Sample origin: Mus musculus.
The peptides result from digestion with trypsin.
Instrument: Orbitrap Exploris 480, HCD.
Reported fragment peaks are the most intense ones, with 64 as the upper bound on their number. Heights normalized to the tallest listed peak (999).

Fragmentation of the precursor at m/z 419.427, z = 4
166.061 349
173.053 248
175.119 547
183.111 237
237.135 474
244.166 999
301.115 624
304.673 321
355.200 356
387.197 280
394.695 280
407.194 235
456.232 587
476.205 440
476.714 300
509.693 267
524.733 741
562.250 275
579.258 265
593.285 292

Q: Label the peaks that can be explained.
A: 173.053 is b2, 175.119 is y1, 301.115 is b3, 456.232 is y4, 476.205 is y8(2+), 524.733 is y9(2+), 593.285 is y5

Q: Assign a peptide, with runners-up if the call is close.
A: DGQYYPDDQHSHGR
P(correct): 99%
Alternative assignments: none